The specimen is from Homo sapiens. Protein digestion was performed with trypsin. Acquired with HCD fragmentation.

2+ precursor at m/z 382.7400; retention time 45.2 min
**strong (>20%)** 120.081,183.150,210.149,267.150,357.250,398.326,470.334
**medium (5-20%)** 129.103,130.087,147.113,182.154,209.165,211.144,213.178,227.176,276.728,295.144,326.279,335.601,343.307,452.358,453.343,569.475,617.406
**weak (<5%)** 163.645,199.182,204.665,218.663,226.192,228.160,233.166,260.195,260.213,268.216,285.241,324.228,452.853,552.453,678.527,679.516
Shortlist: {"FFLPLK": "favoured", "FFLPIK": "outside chance"}
I/L variants: identical fragment masses.
Measured neutral mass: 763.465 Da
Explained peaks (top candidate): {"120.08": "imm(F)", "129.10": "y1-H2O", "130.09": "y1-NH3", "147.11": "y1", "183.15": "internal-LP-CO", "211.14": "internal-LP", "260.20": "y2", "267.15": "a2", "295.14": "b2", "324.23": "internal-LPL", "357.25": "y3", "470.33": "y4", "617.41": "y5"}